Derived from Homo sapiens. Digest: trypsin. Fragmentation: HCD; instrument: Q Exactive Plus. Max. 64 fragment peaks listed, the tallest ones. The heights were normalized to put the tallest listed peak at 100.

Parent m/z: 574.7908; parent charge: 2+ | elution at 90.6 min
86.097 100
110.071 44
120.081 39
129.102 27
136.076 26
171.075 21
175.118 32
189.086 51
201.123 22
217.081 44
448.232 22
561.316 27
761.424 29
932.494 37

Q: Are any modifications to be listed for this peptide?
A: Yes - carbamidomethylation on C8.

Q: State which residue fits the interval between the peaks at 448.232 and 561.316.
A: A difference of 113.084 is observed; it matches leucine or isoleucine (L/I), residue mass 113.084.

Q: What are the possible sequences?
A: SEGNSLIC(+57.02)LR [secure, 99%]

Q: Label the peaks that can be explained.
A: L/I immonium = 86.10, y1 = 175.12, a2 = 189.09, SL internal = 201.12, b2 = 217.08, y3 = 448.23, y4 = 561.32, y8 = 932.49

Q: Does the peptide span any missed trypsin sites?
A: No site was missed.

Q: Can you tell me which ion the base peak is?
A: The signal at m/z 86.097 is annotated L/I immonium: the immonium ion of leucine or isoleucine.

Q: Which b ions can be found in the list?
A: b2.

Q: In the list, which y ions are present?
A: y1, y3, y4 and y8.